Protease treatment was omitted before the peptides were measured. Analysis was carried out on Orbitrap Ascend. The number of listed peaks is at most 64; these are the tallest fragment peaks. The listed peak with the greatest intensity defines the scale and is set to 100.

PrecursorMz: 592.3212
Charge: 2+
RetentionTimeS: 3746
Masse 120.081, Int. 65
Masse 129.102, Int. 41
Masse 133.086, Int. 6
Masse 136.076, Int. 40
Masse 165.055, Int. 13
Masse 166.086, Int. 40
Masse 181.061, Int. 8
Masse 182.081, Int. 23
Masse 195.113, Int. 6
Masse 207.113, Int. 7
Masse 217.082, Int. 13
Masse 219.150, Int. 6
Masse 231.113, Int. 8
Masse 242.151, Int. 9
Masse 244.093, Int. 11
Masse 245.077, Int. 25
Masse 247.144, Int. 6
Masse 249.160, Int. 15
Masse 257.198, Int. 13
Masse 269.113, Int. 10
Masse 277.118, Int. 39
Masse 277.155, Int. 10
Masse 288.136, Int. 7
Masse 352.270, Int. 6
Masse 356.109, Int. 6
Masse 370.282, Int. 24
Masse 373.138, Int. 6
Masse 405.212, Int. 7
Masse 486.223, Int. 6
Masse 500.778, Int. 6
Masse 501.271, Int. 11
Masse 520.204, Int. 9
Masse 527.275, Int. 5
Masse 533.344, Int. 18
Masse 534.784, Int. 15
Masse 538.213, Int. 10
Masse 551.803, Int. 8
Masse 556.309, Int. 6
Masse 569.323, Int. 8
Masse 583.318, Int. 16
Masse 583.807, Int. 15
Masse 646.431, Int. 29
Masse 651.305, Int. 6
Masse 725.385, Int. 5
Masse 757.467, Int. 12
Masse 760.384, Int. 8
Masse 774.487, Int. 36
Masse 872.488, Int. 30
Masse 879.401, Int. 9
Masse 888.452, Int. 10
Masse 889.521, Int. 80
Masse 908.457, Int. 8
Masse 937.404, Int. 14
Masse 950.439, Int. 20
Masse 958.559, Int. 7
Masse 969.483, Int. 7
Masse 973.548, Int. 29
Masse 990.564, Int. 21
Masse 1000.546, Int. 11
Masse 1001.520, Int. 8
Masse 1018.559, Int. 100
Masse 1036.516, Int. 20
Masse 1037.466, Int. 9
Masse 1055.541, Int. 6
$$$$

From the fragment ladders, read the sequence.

With m/z 592.3212 and charge 2+, the precursor has a neutral mass of 1182.628 Da.

y ladder, read from the C-terminal end, beginning with water plus a proton (19.018):
y1 166.086: +147.068 = F
y? 538.213: +372.127 = a gap of unknown composition
y? 651.305: +113.092 = L/I
y? 1055.541: +404.236 = a gap of unknown composition
Last y ion to MH+: 128.09 = K

b ions, from the N-terminus, starting at a proton (1.007):
b2 257.198: +256.191 = tentatively K + K
b3 370.282: +113.084 = L/I
b4 533.344: +163.062 = Y
b5 646.431: +113.087 = L/I
b6 774.487: +128.056 = Q
b7 889.521: +115.034 = D
b8 1018.559: +129.038 = E
What is left from the last b ion to MH+ less water: 147.07 = F

Given the precursor mass, the b ion at 257.198 and the y ion at 1055.541 break bonds that are 128.10 apart: K

The matched peptide reads KKIYLQDEF and has a calculated mass of 1182.628 Da. The ladders do not distinguish L from I.

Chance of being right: 0.99
Annotation: 1018.559 [b8] | 889.521 [b7] | 120.081 [Imm-F] | 166.086 [y1] | 136.076 [Imm-Y] | 277.118 [y2-H2O] | 774.487 [b6] | 872.488 [b7-NH3] | 646.431 [b5] | 245.077 [internal DE] | 370.282 [b3] | 990.564 [a8] | 533.344 [b4] | 583.318 [prec-H2O 2+] | 249.160 [internal IY-CO] | 583.807 [prec-NH3 2+] | 217.082 [internal DE-CO] | 257.198 [b2] | 757.467 [b6-NH3] | 1000.546 [b8-H2O] | 501.271 [b8-NH3 2+] | 244.093 [internal QD] | 538.213 [y4] | 277.155 [internal IY] | 242.151 [internal LQ] | 520.204 [y4-H2O] | 1001.520 [b8-NH3] | 405.212 [internal YLQ] | 373.138 [internal QDE] | 1055.541 [y8] | 500.778 [b8-H2O 2+] | 352.270 [b3-H2O] | 651.305 [y5] | 486.223 [internal LQDE]